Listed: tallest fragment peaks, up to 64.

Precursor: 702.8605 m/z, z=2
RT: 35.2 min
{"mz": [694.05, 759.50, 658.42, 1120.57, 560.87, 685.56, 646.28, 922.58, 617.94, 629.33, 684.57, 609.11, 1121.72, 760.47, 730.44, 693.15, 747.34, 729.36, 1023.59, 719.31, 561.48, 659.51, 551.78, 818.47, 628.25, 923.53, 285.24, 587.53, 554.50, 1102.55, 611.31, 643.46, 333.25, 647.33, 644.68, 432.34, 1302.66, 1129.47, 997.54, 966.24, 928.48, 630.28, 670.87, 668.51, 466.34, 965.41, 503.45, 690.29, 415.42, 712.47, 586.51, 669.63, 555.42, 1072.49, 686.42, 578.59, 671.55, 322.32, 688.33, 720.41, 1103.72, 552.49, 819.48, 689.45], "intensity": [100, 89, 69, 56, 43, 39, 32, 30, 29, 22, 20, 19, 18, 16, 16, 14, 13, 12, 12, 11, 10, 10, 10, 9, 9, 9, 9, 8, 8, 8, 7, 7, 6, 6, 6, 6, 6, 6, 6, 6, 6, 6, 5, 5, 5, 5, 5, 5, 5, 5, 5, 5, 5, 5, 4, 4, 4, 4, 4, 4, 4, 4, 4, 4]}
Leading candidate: LGNPTYTPEVSAR - very strong
Monoisotopic mass: 1403.7045 Da; Matched intensity: 72%; Bond coverage: 9 of 12; Neutral mass: 1403.706 Da
Ions assigned:
b3 285.24
y3 333.25
y4-NH3 415.42
y4 432.34
b5-NH3 466.34
y10(2+) 560.87
y5 561.48
y11-H2O(2+) 609.11
y11(2+) 617.94
b6-H2O 628.25
b6-NH3 629.33
b6-NH3 isotope 630.28
b6 or y12(2+) 646.28
y6 658.42
y6 isotope 659.51
parent-H2O(2+) 694.05
b7-H2O 729.36
b7-NH3 730.44
b7 747.34
y7 759.50
y7 isotope 760.47
y8 922.58
y8 isotope 923.53
y9 1023.59
b10 1072.49
y10-H2O 1102.55
y10 1120.57
y10 isotope 1121.72

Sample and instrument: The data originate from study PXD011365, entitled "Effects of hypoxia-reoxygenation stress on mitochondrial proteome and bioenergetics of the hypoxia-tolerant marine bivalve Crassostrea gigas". Species sampled: Magallana gigas. Sample details: material: gill mitochondria. Enzymatic digestion was performed using trypsin. Method used for fragmentation: CID. MS2 resolution: low (0.5 m/z tolerance).